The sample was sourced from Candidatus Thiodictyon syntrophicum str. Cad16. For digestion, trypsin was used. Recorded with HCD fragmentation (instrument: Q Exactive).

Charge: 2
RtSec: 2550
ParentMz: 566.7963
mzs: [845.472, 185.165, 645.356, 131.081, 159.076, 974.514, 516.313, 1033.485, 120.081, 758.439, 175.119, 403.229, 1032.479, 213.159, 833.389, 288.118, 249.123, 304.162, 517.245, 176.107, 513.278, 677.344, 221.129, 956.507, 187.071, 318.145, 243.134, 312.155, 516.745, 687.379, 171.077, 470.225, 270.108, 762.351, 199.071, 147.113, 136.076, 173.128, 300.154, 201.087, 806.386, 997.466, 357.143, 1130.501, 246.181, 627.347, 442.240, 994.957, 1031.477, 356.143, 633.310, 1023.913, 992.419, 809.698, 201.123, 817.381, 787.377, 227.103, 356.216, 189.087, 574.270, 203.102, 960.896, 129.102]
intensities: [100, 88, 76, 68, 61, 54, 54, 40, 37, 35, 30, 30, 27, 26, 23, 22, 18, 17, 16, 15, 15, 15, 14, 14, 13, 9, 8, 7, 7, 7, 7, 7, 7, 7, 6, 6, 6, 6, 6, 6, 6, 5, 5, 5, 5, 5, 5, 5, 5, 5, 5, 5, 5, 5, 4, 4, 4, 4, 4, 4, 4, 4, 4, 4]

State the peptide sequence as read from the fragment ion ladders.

Since the precursor at m/z 566.7963 has charge 2+, its neutral mass is 1131.578 Da.

Reading from the C-terminal end, the y series starts at water plus a proton (19.018):
y1 175.119: +156.101 = R
y2 304.162: +129.043 = E
y3 403.229: +99.067 = V
y4 516.313: +113.084 = L/I
y5 645.356: +129.043 = E
y6 758.439: +113.083 = L/I
y7 845.472: +87.033 = S
y8 974.514: +129.042 = E
The whole peptide (MH+) lies 158.07 above the last y ion, matching a gap that may be A + S, or G + T (this step gives no order)

Here is the b series, read from the N-terminus and starting from a proton (1.007):
b2 159.076: +158.069 = a gap that may be A + S, or G + T (this step gives no order)
b3 288.118: +129.042 = E

What the steps support is {158.069}ESLELVER; they leave the rest open. Leu and Ile weigh the same, so both are written L.

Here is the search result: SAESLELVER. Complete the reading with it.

- SA: calculated 158.069, observed 158.069
Calculated mass 1131.577 Da; observed 1131.578 Da.

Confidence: 99%
Fragment ions: 175.119 [y1 +R], 304.162 [y2 +E], 403.229 [y3 +V], 516.313 [y4 +L], 645.356 [y5 +E], 758.439 [y6 +L], 845.472 [y7 +S], 974.514 [y8 +E], 159.076 [b2 +SA], 288.118 [b3 +E], 627.347 [y5-H2O], 956.507 [y8-H2O], 270.108 [b3-H2O], 357.143 [b4-H2O], 470.225 [b5-H2O], 131.081 [a2], 173.128 [SL-CO internal], 185.165 [LV-CO internal], 201.087 [AE internal], 201.123 [SL internal], 213.159 [LV internal], 243.134 [LE internal], 356.216 [LEL internal]